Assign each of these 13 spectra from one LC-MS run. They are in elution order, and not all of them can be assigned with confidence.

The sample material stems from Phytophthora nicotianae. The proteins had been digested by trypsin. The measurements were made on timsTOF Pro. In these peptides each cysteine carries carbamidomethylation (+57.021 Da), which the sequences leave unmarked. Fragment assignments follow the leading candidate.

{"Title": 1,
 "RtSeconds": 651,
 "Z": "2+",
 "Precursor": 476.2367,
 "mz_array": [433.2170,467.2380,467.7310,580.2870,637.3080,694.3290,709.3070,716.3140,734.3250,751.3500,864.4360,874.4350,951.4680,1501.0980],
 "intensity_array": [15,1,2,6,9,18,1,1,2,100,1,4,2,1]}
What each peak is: nothing assigned
Ranking: unknown

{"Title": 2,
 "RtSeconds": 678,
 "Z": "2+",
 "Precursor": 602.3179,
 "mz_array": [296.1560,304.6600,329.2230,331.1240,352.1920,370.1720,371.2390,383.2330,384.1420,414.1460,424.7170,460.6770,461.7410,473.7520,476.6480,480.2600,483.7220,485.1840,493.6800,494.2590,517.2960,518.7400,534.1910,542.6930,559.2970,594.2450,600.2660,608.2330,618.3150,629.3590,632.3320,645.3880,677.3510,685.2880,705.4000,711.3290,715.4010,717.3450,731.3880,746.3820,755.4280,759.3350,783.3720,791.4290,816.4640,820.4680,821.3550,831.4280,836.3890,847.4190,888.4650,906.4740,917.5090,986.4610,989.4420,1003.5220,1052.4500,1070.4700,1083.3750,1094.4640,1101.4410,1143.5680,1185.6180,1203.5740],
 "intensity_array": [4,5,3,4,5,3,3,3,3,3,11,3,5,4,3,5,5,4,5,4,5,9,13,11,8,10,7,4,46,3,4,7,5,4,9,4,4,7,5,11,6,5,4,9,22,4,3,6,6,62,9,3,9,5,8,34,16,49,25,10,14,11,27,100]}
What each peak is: [(473.7520, "y9^2"), (618.3150, "y6"), (746.3820, "y7"), (847.4190, "y8"), (1003.5220, "y10")]
Ranking:
1. SLGVTQPDGTTK [moderate]

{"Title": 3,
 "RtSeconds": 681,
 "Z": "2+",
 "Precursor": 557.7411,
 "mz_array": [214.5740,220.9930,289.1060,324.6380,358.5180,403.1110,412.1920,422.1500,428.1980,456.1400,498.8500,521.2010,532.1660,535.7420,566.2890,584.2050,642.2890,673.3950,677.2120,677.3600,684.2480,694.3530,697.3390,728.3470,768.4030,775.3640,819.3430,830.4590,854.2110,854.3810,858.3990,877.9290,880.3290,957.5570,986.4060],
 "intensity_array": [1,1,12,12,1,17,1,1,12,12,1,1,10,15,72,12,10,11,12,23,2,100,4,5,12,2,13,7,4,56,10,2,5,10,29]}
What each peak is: [(403.1110, "b3-18"), (566.2890, "y4"), (694.3530, "y5"), (854.3810, "y6")]
Ranking:
1. EMCQYEVR [weak]

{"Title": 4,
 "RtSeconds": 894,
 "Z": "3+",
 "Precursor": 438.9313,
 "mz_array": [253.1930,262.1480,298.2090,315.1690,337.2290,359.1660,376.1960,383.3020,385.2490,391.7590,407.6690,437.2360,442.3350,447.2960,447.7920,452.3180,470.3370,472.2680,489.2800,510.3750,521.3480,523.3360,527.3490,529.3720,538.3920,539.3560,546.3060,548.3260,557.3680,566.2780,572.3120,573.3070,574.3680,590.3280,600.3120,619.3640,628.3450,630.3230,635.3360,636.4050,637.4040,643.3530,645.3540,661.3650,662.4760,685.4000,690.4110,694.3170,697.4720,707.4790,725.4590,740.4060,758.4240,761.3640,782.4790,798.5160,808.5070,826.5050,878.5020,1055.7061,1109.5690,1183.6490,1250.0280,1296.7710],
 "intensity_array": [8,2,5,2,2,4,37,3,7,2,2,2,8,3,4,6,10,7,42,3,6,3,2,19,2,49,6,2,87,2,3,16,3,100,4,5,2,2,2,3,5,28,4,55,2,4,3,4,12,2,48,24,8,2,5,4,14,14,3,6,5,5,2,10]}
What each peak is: nothing assigned
Ranking: unknown

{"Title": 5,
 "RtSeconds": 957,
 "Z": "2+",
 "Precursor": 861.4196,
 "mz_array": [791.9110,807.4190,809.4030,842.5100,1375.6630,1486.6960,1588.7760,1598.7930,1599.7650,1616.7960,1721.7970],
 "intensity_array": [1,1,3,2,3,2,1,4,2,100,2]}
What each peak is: nothing assigned
Ranking: not identified

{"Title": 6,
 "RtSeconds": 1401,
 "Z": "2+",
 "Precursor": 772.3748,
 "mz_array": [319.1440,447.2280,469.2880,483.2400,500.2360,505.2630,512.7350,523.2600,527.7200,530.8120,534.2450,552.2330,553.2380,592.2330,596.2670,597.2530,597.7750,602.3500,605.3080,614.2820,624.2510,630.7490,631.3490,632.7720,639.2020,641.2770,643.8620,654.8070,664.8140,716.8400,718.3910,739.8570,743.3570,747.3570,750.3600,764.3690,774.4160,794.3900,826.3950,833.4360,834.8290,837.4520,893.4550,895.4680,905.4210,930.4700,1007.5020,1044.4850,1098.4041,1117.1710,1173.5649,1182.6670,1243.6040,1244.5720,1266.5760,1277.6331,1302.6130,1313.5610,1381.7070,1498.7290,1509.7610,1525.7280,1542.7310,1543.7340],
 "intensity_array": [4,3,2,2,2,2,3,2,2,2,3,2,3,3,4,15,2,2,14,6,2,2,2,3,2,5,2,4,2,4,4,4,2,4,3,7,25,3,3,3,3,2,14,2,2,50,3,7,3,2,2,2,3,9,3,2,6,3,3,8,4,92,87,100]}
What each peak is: [(447.2280, "y4"), (500.2360, "b4"), (596.2670, "b5-18"), (597.2530, "b5-17"), (605.3080, "y6"), (614.2820, "b5"), (718.3910, "y7"), (833.4360, "y8"), (930.4700, "y9"), (1173.5649, "y11"), (1302.6130, "y12")]
Ranking:
1. QLEENPDIASGGWK [strong]
Intensity explained: 19% | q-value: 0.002

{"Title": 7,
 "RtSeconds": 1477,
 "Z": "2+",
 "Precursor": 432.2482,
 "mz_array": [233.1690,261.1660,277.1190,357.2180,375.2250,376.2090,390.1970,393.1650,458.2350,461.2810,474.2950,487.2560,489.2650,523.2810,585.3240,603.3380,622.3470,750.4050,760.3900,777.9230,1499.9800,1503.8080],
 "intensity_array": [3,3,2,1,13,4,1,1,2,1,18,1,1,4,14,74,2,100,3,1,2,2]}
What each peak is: [(233.1690, "a2"), (277.1190, "internal-FE"), (357.2180, "y3-18"), (375.2250, "y3"), (390.1970, "b3"), (474.2950, "y4"), (489.2650, "b4"), (585.3240, "y5-18"), (603.3380, "y5"), (750.4050, "y6")]
Ranking:
1. LFEVIDK [strong]
Intensity explained: 89% | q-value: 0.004

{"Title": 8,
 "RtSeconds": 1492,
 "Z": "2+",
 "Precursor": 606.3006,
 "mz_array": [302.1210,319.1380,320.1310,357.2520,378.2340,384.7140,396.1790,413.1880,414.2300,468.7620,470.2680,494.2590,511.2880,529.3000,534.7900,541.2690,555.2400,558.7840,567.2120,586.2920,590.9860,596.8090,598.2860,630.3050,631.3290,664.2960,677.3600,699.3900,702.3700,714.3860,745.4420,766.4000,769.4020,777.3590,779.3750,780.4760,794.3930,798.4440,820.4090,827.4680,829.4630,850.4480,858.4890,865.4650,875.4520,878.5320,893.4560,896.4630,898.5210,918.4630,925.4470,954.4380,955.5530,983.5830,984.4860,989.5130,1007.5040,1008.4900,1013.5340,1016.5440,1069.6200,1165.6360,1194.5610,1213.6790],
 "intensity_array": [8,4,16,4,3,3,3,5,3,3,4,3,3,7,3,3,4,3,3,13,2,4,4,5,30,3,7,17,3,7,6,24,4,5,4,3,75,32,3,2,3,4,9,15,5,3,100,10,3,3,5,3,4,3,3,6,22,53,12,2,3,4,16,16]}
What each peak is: nothing assigned
Ranking: no peptide assigned

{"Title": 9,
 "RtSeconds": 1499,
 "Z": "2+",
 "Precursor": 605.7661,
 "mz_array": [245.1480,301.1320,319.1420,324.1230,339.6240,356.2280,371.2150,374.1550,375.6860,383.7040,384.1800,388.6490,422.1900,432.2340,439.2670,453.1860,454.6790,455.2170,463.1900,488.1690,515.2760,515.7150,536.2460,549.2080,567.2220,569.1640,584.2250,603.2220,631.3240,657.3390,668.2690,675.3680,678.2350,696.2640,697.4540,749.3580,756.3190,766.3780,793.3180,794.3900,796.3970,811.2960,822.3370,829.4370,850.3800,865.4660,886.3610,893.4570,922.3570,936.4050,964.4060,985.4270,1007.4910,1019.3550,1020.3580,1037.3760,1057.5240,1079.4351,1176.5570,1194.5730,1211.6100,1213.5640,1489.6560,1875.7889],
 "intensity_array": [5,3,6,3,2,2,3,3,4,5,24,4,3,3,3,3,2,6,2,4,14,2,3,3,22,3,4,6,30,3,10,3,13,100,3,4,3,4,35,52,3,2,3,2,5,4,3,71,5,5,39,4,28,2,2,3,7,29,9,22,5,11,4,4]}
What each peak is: nothing assigned
Ranking: unknown

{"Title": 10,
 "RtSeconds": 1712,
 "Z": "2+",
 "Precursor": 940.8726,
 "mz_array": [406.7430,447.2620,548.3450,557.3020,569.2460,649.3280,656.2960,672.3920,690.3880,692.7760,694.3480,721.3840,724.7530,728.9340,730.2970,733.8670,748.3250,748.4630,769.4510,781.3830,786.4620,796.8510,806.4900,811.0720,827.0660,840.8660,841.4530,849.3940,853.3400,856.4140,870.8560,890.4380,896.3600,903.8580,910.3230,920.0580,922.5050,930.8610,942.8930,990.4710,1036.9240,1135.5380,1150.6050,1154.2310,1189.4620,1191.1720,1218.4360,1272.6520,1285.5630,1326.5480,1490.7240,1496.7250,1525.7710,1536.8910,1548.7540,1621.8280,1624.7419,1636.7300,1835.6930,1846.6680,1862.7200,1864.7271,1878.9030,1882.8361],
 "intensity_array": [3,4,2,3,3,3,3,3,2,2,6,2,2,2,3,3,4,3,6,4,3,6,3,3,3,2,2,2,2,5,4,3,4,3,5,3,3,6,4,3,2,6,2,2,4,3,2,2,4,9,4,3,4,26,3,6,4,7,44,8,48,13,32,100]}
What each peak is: nothing assigned
Ranking: not identified

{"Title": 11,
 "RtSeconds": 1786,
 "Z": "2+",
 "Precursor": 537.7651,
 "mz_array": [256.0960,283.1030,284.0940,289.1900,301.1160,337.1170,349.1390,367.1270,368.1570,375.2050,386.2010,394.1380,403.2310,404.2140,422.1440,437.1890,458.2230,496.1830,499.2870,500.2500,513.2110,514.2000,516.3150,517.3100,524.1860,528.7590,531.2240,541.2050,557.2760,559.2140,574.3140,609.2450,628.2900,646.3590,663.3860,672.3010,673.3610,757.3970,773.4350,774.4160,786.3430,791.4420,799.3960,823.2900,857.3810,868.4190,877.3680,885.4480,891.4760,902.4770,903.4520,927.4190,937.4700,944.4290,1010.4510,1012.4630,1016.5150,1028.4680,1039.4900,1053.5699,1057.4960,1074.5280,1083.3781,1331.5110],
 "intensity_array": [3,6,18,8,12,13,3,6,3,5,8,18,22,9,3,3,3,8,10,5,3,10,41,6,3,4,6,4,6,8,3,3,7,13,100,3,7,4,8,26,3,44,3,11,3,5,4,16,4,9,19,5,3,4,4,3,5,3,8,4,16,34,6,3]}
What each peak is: nothing assigned
Ranking: no peptide assigned

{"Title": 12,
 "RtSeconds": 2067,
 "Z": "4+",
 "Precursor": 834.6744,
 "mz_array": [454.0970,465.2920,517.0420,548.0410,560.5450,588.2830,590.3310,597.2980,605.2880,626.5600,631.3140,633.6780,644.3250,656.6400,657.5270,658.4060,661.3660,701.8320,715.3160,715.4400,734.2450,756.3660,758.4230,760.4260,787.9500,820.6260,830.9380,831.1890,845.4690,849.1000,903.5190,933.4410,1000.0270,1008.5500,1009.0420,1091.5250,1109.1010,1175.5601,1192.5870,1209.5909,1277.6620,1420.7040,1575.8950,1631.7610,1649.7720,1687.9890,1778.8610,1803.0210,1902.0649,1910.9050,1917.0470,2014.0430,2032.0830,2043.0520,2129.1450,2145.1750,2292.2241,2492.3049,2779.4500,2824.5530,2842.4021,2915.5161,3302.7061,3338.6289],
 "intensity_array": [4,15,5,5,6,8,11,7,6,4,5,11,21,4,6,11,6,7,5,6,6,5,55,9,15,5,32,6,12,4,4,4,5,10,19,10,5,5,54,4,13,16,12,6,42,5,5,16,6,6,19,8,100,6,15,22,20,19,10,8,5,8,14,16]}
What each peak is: nothing assigned
Ranking: no reliable match

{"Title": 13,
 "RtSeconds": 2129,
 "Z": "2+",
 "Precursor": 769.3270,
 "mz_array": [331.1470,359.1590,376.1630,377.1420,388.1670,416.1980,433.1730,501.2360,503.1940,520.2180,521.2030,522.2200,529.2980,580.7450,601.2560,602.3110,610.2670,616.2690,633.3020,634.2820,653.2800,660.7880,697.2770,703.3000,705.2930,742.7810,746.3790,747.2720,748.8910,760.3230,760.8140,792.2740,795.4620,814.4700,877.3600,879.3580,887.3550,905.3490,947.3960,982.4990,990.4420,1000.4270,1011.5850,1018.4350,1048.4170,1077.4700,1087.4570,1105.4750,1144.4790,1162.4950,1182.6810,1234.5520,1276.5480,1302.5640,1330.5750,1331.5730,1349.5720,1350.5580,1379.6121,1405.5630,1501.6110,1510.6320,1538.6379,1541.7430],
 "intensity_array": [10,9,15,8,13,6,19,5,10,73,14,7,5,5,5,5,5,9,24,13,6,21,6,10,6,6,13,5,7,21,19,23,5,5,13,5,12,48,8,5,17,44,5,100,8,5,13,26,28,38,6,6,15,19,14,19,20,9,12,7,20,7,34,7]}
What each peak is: nothing assigned
Ranking: not identified